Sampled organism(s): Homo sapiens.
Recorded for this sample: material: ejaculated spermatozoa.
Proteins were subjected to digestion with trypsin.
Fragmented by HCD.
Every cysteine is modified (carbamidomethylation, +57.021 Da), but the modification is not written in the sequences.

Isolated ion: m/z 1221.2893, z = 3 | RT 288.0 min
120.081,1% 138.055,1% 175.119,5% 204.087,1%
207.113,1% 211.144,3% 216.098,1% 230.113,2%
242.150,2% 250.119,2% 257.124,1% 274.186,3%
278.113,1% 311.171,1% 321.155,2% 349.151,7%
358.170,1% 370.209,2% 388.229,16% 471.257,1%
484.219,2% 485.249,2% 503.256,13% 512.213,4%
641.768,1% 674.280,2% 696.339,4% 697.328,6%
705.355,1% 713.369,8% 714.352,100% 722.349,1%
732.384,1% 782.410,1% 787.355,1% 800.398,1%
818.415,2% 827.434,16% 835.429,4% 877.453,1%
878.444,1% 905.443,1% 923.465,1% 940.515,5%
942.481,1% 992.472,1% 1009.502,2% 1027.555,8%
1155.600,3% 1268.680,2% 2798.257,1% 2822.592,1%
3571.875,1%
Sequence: SFNYPLLSSPGDQFEIQLTQQLQSLIPNN[Deamidated]NVR
Conf.: very likely
Modifications: deamidation on N29
Theoretical neutral mass: 3660.8424 Da
Precursor error: +1.0 ppm
Intensity explained: 88%
Bond coverage: 15 of 31
Assigned peaks: 120.081 [imm(F)] | 175.119 [y1] | 207.113 [a2] | 211.144 [PL internal] | 216.098 [QS internal] | 230.113 [TQ internal] | 242.150 [IQ internal] | 250.119 [NY-28 internal] | 257.124 [QQ internal] | 274.186 [y2] | 278.113 [NY internal] | 321.155 [a3] | 349.151 [b3] | 358.170 [TQQ internal] | 370.209 [QQL internal] | 388.229 [y3] | 471.257 [QLTQ internal] | 484.219 [a4] | 485.249 [y4-18] | 503.256 [y4] | 512.213 [b4] | 674.280 [PGDQFE internal] | 697.328 [y6-17] | 714.352 [y6] | 722.349 [b6] | 818.415 [b7-17] | 827.434 [y7] | 835.429 [b7] | 905.443 [b8-17] | 940.515 [y8] | 992.472 [b9-17] | 1009.502 [b9] | 1027.555 [y9] | 1155.600 [y10] | 1268.680 [y11]